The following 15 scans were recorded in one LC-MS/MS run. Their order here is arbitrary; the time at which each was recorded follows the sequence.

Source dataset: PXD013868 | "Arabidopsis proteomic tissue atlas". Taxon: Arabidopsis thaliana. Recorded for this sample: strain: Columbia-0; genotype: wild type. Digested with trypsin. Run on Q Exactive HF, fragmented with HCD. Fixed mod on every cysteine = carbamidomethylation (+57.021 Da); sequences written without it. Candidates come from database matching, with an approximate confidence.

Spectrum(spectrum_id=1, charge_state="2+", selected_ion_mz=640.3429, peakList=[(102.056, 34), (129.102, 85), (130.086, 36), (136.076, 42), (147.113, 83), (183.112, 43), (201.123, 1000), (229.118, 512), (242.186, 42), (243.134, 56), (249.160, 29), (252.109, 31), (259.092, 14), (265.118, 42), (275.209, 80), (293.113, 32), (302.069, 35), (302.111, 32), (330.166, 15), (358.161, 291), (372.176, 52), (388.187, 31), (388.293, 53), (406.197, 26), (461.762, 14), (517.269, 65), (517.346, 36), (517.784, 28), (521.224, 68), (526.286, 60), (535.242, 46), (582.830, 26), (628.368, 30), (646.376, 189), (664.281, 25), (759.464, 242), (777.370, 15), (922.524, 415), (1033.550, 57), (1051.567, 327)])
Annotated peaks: a2 201.123, b2 229.118, y7 922.524, y8 1051.567, b3 358.161, y6 759.464, y5 646.376, y1-H2O 129.102, y1 147.113, y2 275.209, b4 521.224, y8²⁺ 526.286, y8-H2O 1033.550, internal LE 243.134, y3 388.293, internal IEE 372.176, internal EYIE 535.242, imm(Y) 136.076, internal EY-CO 265.118, internal LK 242.186, y1-NH3 130.086, imm(E) 102.056, internal EY 293.113, internal LEY-H2O 388.187, y5-H2O 628.368, y9²⁺ 582.830, internal LEY 406.197, a3 330.166, y7²⁺ 461.762, internal EE 259.092
First choice: DLEYIEELKK - 0.99
RT (min): 68.3

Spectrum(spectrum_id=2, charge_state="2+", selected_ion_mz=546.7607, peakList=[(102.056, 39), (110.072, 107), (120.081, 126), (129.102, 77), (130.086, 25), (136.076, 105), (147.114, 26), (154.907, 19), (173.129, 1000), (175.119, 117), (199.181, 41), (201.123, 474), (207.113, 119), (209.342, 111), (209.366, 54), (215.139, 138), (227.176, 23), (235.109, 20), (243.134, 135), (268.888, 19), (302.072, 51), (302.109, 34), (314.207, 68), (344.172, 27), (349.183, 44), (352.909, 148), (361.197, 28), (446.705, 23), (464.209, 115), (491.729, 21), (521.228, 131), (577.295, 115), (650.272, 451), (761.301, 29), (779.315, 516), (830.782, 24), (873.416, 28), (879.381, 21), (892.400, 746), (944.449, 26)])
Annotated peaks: a2 173.129, y6 892.400, y5 779.315, b2 201.123, y4 650.272, internal LE-CO 215.139, internal LE 243.134, y3 521.228, y1 175.119, b3 314.207, internal LL-CO 199.181, imm(E) 102.056, y5-H2O 761.301, y2 361.197, y2-NH3 344.172, internal LL 227.176, y6²⁺ 446.705
First choice: SLLEECWR - 0.99
RT (min): 70.8

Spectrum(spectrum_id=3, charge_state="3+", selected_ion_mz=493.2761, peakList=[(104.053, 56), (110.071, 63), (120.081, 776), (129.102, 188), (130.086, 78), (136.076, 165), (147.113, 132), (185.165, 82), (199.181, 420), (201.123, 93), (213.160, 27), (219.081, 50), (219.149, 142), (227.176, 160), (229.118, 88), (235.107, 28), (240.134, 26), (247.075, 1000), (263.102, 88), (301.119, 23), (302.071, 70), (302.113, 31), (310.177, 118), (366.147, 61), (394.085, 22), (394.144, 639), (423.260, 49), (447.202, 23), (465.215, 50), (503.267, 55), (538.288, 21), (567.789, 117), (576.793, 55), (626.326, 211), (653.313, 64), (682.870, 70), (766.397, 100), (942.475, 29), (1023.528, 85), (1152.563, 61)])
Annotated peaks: a2 199.181, y10²⁺ 626.326, y1-H2O 129.102, imm(Y) 136.076, b2 227.176, y1 147.113, y2 310.177, y9-H2O²⁺ 567.789, y6 766.397, y8 1023.528, y1-NH3 130.086, y11²⁺ 682.870, y5 653.313, y9²⁺ 576.793, y8-H2O²⁺ 503.267, y3 423.260, y4 538.288
First choice: LLVEEKLDDIYK - 0.99
RT (min): 74.1

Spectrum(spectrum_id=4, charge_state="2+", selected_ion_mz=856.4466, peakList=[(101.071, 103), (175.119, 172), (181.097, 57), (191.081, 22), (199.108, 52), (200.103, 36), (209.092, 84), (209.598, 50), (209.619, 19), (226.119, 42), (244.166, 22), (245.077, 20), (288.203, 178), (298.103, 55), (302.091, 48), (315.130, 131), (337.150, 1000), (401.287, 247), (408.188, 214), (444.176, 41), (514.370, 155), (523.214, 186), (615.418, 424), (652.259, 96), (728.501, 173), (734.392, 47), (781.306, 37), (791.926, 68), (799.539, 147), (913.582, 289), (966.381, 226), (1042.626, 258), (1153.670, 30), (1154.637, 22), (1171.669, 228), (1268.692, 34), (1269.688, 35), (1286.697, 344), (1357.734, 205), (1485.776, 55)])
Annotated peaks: b3-H2O 337.150, y5 615.418, y11 1286.697, y8 913.582, y9 1042.626, y3 401.287, y10 1171.669, b9-H2O 966.381, b4-H2O 408.188, y12 1357.734, b5-H2O 523.214, y2 288.203, y6 728.501, y1 175.119, y4 514.370, y7 799.539, internal QAD 315.130, imm(Q) 101.071, b6-H2O 652.259, b2-H2O 209.092, y14²⁺ 791.926, y13 1485.776, a2 199.108, y13-H2O²⁺ 734.392, internal PQ 226.119, b7-H2O 781.306, internal QA 200.103, y11-H2O M+1 1269.688, y11-H2O 1268.692, y10-NH3 1154.637, internal DE 245.077
First choice: EPQADEENAITLLIR - 0.99
RT (min): 97.5

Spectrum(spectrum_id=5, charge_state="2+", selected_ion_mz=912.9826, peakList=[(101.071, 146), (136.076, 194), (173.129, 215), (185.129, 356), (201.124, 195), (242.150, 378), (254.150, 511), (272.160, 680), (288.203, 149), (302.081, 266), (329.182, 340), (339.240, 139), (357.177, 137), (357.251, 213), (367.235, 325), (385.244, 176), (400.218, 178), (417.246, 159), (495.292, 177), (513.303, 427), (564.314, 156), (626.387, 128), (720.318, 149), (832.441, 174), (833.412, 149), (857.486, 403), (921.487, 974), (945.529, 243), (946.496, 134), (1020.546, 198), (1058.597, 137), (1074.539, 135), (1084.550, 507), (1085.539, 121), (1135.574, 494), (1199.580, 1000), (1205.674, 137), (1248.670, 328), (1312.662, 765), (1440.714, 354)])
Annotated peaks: y9 1199.580, y7 921.487, y10 1312.662, b3 272.160, b3-H2O 254.150, y8 1084.550, y9-CH4SO 1135.574, b5 513.303, y7-CH4SO 857.486, internal LQ 242.150, b2 185.129, y11 1440.714, internal SLQ 329.182, y10-CH4SO 1248.670, b4-H2O 367.235, internal SL-CO 173.129, a4 357.251, y8-CH4SO 1020.546, internal SL 201.124, imm(Y) 136.076, y3-NH3 400.218, b5-H2O 495.292, b4 385.244, y3 417.246, y4 564.314, y2 288.203, imm(Q) 101.071, internal QID 357.177, b6 626.387
First choice: LASLQIDYPM(ox)LFELR - 0.99
RT (min): 112.2

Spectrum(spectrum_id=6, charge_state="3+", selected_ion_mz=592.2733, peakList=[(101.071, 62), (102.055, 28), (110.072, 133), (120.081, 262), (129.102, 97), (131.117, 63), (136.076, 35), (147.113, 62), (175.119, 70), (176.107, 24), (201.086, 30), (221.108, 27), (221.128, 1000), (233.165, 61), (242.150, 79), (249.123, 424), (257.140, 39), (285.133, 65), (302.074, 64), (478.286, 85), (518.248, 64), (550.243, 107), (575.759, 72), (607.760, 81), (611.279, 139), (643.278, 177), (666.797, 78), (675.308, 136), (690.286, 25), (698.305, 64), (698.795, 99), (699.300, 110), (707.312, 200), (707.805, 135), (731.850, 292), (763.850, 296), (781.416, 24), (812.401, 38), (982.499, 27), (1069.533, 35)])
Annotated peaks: a2 221.128, b2 249.123, y12²⁺ 763.850, y12-CH4SO²⁺ 731.850, imm(F) 120.081, y11²⁺ 707.312, y10²⁺ 643.278, y10-CH4SO²⁺ 611.279, y11-CH4SO²⁺ 675.308, y11-NH3²⁺ M+1 699.300, y8²⁺ 550.243, y11-NH3²⁺ 698.795, y3 478.286, y9²⁺ 607.760, internal LQ 242.150, y9-CH4SO²⁺ 575.759, y1 175.119, y11-H2O²⁺ 698.305, y8-CH4SO²⁺ 518.248, imm(Q) 101.071, imm(E) 102.055
First choice: TFLQADEETM(ox)DRFR - 0.99
RT (min): 62.0

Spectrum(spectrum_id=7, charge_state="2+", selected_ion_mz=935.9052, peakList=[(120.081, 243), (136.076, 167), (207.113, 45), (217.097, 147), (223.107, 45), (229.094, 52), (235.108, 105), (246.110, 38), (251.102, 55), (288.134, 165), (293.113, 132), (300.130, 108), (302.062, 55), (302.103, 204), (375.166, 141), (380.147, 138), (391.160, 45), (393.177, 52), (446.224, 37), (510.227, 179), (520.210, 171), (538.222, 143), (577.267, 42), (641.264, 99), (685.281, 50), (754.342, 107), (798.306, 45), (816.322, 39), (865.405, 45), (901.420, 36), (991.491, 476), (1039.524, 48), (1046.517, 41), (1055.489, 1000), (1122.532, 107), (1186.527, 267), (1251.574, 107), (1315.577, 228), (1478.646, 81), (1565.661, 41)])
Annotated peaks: y9 1055.489, y9-CH4SO 991.491, y10 1186.527, imm(F) 120.081, y11 1315.577, y4 510.227, imm(Y) 136.076, b3-H2O 288.134, b2-H2O 217.097, b5-H2O 538.222, b4-H2O 375.166, internal SYE 380.147, internal YE 293.113, y10-CH4SO 1122.532, y6 754.342, y11-CH4SO 1251.574, b2 235.108, y5 641.264, y12 1478.646, internal SY 251.102, b4 393.177, b6 685.281, internal SY-CO 223.107, b7-H2O 798.306, a2 207.113, y5-CH4SO 577.267, y13 1565.661, b7 816.322, internal SAS 246.110, y4-CH4SO 446.224, y7 901.420
First choice: FSASYEMPGFLMSEM(ox)K - 0.98
RT (min): 93.5

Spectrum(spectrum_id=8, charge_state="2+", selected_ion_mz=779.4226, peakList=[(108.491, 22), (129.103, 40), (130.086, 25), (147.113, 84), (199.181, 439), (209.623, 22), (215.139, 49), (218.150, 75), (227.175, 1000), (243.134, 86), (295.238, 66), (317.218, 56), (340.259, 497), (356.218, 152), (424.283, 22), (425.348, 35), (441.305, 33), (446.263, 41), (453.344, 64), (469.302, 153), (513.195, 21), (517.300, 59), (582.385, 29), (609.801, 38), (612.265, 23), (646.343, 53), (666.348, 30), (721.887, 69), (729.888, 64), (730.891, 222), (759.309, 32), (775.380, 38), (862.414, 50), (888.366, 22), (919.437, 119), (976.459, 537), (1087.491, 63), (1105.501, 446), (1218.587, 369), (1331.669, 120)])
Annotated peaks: b2 227.175, y10 976.459, b3 340.259, y11 1105.501, a2 199.181, y12 1218.587, internal LILE 469.302, internal ILE 356.218, y13 1331.669, y9 919.437, internal LE 243.134, y1 147.113, y2 218.150, b4 453.344, y11-H2O 1087.491, y5 517.300, y3 317.218, y6 646.343, y8 862.414, internal LE-CO 215.139, y4 446.263, y1-H2O 129.103, y7 775.380, y12²⁺ 609.801, a4 425.348, b5 582.385, y1-NH3 130.086
First choice: LLILEGGSEEAEVAK - 0.99
RT (min): 74.6

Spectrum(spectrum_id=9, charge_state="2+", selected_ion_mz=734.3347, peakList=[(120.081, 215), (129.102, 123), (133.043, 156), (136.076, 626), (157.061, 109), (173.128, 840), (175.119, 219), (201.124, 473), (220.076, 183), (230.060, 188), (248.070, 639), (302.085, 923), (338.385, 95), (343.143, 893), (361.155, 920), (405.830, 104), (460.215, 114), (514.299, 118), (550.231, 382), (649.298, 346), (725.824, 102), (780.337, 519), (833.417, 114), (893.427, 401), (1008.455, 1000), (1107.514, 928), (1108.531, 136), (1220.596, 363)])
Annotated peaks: y8 1008.455, y9 1107.514, b3 361.155, b3-H2O 343.143, internal SL-CO 173.128, b2 248.070, y6 780.337, internal SL 201.124, y7 893.427, y4 550.231, y10 1220.596, y5 649.298, y1 175.119, b2-H2O 230.060, a2 220.076, a1 133.043, b4 460.215, parent-NH3²⁺ 725.824
First choice: CSLVDLMVEMDR - 0.99
RT (min): 109.5

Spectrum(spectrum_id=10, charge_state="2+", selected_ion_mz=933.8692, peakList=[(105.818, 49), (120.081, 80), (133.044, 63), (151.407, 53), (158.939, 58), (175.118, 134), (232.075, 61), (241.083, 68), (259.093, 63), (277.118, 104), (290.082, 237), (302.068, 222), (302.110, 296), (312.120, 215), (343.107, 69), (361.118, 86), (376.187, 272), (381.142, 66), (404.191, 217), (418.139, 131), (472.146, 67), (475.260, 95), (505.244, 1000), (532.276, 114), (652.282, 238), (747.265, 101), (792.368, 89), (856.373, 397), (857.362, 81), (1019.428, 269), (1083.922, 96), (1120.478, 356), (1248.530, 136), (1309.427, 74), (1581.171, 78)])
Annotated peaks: y4 505.244, y7 856.373, y9 1120.478, y8 1019.428, y5 652.282, internal CE 290.082, b3-H2O 312.120, y10 1248.530, internal CEQ 418.139, b6 747.265, y7-CH4SO 792.368, internal EAC 361.118, imm(F) 120.081, internal EAC-H2O 343.107, b2-H2O 241.083, b4-H2O 472.146, imm(C(cam)) 133.044, b2 259.093, internal AC 232.075
First choice: EEACEQTYGFM(ox)PCTK - 0.99
RT (min): 52.5

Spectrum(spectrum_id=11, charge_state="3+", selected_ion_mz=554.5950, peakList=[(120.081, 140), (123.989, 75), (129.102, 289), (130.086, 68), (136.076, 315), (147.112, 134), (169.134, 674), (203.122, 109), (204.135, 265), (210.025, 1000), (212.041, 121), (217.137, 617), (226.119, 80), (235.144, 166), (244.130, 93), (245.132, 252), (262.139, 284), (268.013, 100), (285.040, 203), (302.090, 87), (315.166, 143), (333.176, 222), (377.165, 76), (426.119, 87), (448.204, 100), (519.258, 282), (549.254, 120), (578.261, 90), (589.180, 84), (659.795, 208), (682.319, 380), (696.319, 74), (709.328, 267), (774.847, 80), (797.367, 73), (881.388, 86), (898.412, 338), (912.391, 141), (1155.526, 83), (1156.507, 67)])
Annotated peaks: a2 217.137, imm(Y) 136.076, y1-H2O 129.102, y2 262.139, y12²⁺ 709.328, b2 245.132, y11²⁺ 659.795, y8 912.391, imm(F) 120.081, y1 147.112, y5 549.254, y4 448.204, y2-H2O 244.130, y10²⁺ 578.261, y10 1155.526, y13²⁺ 774.847, y3 377.165, y6 696.319, y7 797.367, y1-NH3 130.086
First choice: LMVYDKDTFTADDK - 0.99
RT (min): 59.5

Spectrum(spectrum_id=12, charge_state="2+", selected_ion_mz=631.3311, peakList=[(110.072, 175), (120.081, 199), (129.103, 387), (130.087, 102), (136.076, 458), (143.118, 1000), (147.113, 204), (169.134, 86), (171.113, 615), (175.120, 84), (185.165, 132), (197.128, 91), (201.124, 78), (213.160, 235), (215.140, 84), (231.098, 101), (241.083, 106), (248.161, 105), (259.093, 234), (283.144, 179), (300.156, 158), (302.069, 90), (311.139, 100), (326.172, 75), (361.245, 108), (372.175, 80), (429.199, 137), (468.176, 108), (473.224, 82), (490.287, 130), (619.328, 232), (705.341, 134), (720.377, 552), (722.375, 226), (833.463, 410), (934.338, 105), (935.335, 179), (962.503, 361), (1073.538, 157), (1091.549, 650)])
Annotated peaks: a2 143.118, y9 1091.549, b2 171.113, y6 720.377, y7 833.463, y1-H2O 129.103, y8 962.503, internal EE 259.093, y5 619.328, y1 147.113, b3 300.156, y9-H2O 1073.538, b4 429.199, y4 490.287, y3 361.245, internal EE-H2O 241.083, y2 248.161, y1-NH3 130.087, internal TE 231.098, internal LT-H2O 197.128, internal LT 215.140, internal EELT 473.224, internal EEL 372.175
First choice: AVEELTEELTK - 0.99
RT (min): 68.7

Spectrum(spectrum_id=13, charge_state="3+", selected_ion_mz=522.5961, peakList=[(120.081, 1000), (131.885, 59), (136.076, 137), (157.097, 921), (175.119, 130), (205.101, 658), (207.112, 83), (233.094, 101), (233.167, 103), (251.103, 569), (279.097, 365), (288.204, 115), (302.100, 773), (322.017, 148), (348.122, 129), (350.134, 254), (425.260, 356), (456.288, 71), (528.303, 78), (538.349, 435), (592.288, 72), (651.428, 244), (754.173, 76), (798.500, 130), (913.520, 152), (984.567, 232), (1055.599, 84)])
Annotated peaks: imm(F) 120.081, a2 205.101, internal DY-CO 251.103, y4 538.349, internal DY 279.097, y3 425.260, internal DYA 350.134, y5 651.428, y8 984.567, y7 913.520, imm(Y) 136.076, y1 175.119, y6 798.500, b3 348.122, y2 288.204, b2 233.094, y9 1055.599, y9²⁺ 528.303
First choice: TMDYAADFIIHLR - 0.99
RT (min): 100.0

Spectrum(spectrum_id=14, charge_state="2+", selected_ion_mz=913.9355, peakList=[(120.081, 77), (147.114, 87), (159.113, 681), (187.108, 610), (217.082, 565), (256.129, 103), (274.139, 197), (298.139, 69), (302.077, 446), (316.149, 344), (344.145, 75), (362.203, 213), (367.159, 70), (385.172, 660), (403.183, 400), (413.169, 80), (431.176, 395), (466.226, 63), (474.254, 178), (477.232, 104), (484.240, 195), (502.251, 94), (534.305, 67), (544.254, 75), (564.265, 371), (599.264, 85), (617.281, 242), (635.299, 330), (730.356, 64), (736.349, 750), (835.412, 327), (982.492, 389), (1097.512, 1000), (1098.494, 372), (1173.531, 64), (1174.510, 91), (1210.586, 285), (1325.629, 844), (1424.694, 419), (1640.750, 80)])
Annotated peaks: y10 1097.512, y12 1325.629, y7 736.349, a2 159.113, b4-H2O 385.172, b2 187.108, internal SE 217.082, y13 1424.694, b4 403.183, internal SEVD 431.176, y9 982.492, y5 564.265, internal VSE 316.149, y6 635.299, y8 835.412, y11 1210.586, b6 617.281, y3 362.203, b3 274.139, b5-H2O 484.240, a5 474.254, y4 477.232, b3-H2O 256.129, b5 502.251, y1 147.114, b6-H2O 599.264, y15 1640.750, imm(F) 120.081, internal EVD 344.145, internal VSE-H2O 298.139, b7 730.356
First choice: SVSEVDIDFVTASDSQK - 0.99
RT (min): 78.7

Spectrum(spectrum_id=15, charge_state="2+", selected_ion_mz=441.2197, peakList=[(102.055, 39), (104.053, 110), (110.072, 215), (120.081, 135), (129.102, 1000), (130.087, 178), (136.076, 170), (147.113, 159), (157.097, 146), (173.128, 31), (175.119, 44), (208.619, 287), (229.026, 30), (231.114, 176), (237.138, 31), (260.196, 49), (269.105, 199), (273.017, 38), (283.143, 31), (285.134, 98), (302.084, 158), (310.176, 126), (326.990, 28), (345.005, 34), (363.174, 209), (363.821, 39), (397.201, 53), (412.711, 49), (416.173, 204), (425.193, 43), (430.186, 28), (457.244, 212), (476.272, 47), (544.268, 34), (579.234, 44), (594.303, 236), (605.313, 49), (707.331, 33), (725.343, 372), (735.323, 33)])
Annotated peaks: a2 129.102, y5 725.343, y4 594.303, imm(H) 110.072, y3 457.244, y5²⁺ 363.174, internal MHF 416.173, internal MH 269.105, y1-NH3 130.087, internal VM 231.114, imm(Y) 136.076, y1 147.113, b2 157.097, imm(F) 120.081, y2 310.176, imm(M) 104.053, internal HF 285.134, a4 397.201, y6²⁺ 412.711, internal MHFY 579.234, b4 425.193, a6 707.331, b6 735.323
First choice: GVMHFYK - 0.99
RT (min): 43.8